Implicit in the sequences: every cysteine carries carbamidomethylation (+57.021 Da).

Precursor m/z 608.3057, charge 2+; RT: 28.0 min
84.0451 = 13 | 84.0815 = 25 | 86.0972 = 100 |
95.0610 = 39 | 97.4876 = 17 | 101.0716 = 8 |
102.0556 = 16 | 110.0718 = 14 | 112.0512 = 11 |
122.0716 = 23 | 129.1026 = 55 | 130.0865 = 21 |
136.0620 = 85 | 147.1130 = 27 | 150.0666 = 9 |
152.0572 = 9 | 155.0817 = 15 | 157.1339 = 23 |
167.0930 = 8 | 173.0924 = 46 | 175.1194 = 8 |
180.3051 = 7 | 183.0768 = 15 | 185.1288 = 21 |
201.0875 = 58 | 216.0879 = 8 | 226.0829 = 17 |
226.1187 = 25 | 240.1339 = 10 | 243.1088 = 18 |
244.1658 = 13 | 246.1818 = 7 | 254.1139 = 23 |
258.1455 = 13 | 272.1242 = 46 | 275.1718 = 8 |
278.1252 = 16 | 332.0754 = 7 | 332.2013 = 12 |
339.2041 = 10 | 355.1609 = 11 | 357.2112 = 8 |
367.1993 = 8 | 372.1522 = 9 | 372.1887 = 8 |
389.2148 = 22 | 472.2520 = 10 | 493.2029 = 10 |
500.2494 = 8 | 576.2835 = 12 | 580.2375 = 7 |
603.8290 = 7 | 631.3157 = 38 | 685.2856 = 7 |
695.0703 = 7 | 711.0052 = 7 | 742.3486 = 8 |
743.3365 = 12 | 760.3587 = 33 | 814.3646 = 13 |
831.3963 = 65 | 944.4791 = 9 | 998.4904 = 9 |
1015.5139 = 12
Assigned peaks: y1 at 147.1130, y2 at 275.1718, y3 at 389.2148, y5 at 631.3157, y6 at 760.3587, y7 at 831.3963, y8 at 944.4791, y9 at 1015.5139, b2 at 201.0875, b3 at 272.1242, y1-H2O at 129.1026, y1-NH3 at 130.0865, y2-NH3 at 258.1455, y3-NH3 at 372.1887, y4-NH3 at 500.2494, y6-H2O at 742.3486, y6-NH3 at 743.3365, y7-NH3 at 814.3646, y9-NH3 at 998.4904, b2-H2O at 183.0768, b3-H2O at 254.1139, b4-H2O at 367.1993, a1 at 102.0556, a2 at 173.0924, AL-CO internal at 157.1339, AL internal at 185.1288, NQ internal at 243.1088, ENQ internal at 372.1522, imm E-H2O at 84.0451, imm K-NH3 at 84.0815, imm L/I at 86.0972, imm Q at 101.0716
Best candidate: EAALAENQNQK
Estimated confidence: 99%
Could also be: none found
Modified residues: none; Elemental formula: C49H82N16O20; Share of listed intensity explained: 63%; Cleavages seen: 8 of 10; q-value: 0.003; Residues whose order the peaks leave open: E1-A2, N7-Q8

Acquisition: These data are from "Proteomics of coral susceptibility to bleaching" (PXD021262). Conditions of this sample: organism: Montipora capitata; material: coral tissue and skeletal matrix. enzyme=trypsin. These are HCD spectra acquired on Q Exactive.